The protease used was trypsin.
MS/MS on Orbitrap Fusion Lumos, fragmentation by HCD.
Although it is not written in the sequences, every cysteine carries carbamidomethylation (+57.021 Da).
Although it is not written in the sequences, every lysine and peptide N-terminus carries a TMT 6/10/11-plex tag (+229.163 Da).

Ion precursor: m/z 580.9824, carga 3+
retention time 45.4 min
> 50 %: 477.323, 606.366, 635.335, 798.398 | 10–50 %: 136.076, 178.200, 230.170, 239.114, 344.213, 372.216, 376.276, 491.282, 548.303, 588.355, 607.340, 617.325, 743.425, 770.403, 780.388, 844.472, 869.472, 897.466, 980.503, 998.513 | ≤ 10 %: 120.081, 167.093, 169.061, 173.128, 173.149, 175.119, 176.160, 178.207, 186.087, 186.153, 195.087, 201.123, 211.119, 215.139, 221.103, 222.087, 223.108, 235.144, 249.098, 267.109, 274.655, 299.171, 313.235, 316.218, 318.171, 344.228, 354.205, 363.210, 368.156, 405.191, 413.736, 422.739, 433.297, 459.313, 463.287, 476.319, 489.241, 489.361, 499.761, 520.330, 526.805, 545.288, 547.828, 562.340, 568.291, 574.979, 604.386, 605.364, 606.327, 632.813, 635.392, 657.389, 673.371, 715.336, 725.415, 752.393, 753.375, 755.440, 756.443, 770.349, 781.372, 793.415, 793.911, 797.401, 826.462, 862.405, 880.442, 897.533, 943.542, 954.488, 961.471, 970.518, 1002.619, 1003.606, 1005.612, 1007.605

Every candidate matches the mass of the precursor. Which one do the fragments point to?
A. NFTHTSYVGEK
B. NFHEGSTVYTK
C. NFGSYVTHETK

Select C (NFGSYVTHETK). Counting the matched b and y ions gives 4 for A, 5 for B and 17 for C.

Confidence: near certain
Fragment ions: [(798.398, "b5"), (606.366, "y3"), (635.335, "b4"), (477.323, "y2"), (897.466, "b6"), (770.403, "a5"), (998.513, "b7"), (743.425, "y4"), (230.170, "cleaved tag"), (376.276, "y1"), (136.076, "Imm-Y"), (844.472, "y5"), (617.325, "b4-H2O"), (372.216, "y4++"), (980.503, "b7-H2O"), (548.303, "b3"), (588.355, "y3-H2O"), (239.114, "int(TH)"), (780.388, "b5-H2O"), (607.340, "a4"), (344.213, "b1"), (869.472, "a6"), (491.282, "b2"), (267.109, "int(HE)"), (970.518, "a7"), (463.287, "a2"), (201.123, "int(VT)"), (459.313, "y2-H2O"), (826.462, "y5-H2O"), (211.119, "int(TH-CO)"), (173.128, "int(VT-CO)"), (943.542, "y6"), (368.156, "int(THE)"), (422.739, "y5++"), (632.813, "b9++"), (221.103, "int(TH-H2O)"), (249.098, "int(HE-H2O)"), (363.210, "y4-H2O++"), (568.291, "b8++"), (120.081, "Imm-F"), (574.979, "prec-H2O+++"), (545.288, "y7-NH3++"), (781.372, "b5-NH3"), (725.415, "y4-H2O"), (880.442, "b6-NH3"), (413.736, "y5-H2O++"), (316.218, "a1")]